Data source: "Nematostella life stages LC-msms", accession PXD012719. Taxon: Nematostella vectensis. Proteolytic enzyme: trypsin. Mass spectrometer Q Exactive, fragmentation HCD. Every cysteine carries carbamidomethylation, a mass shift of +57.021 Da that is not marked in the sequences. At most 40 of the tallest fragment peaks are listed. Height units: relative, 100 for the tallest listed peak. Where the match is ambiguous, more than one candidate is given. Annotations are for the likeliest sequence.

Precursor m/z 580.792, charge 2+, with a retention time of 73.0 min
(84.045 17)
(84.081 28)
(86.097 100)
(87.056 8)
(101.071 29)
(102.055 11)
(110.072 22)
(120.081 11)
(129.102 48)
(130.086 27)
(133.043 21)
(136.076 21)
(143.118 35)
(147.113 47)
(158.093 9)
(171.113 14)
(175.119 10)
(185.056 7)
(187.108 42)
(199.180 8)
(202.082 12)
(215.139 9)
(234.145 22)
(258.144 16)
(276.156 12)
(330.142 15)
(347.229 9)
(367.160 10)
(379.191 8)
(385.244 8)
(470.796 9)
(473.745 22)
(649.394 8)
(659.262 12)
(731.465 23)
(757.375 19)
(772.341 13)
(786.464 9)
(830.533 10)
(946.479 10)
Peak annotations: Imm-E-18 (84.045), Imm-K-17 (84.081), Imm-L/I (86.097), a1 (102.055), y1-18 (129.102), y1-17 (130.086), y1 (147.113), y2-18 (258.144), y2 (276.156), b5 (659.262), b6 (772.341)
Ranking:
* EERDELLEK (99%)
Calculated monoisotopic mass: 1159.5721 Da | Bonds covered: 4 of 8 | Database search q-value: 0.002 | Source protein: GB1/RHD3-type G domain-containing protein (NEMVEDRAFT_v1g246436, A7SNS4) | Species: Nematostella vectensis | Order taken from the database: E1-E5